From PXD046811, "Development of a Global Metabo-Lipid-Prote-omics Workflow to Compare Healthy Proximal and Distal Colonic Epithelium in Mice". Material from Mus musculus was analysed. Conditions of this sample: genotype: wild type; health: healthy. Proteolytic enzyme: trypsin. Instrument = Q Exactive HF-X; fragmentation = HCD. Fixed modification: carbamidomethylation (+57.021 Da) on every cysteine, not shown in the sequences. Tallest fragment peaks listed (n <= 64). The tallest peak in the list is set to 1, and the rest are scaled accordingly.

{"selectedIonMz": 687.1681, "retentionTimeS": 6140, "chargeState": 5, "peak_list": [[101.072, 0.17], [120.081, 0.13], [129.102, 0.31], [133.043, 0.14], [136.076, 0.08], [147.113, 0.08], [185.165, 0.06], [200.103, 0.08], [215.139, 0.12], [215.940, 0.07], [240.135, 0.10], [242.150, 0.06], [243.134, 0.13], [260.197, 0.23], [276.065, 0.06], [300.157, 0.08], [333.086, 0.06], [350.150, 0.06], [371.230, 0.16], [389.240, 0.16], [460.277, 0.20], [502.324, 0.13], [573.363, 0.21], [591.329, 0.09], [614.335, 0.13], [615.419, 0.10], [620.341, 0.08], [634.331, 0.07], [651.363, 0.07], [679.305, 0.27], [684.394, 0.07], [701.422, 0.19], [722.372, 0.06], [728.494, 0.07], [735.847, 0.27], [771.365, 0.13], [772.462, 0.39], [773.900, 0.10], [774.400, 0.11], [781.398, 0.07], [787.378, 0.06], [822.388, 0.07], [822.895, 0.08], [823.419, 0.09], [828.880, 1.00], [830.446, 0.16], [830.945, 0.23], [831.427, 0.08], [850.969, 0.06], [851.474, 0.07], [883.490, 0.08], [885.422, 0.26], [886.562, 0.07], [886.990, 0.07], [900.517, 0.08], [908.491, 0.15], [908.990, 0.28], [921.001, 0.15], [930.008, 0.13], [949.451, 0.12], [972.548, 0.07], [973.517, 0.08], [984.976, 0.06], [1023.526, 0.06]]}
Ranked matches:
* IVVHMAHALKPGEFGLASICN[Deamidated]GGGGASALLIEKL (75%)
Precursor neutral mass: 3430.804 Da
Annotation: y2 260.197, y3 389.240, y4 502.324, y6 728.494, y8 886.562, b6 651.363, b9 972.548, b16^2 850.969, b17^3 591.329, b18^2 930.008, b18^3 620.341, y3-H2O 371.230, b18-H2O^2 921.001, a2 185.165, int. GLA 242.150, int. CN[Deamidated]G 333.086, immonium F 120.081, immonium C(cam) 133.043, b16^2 iso1 851.474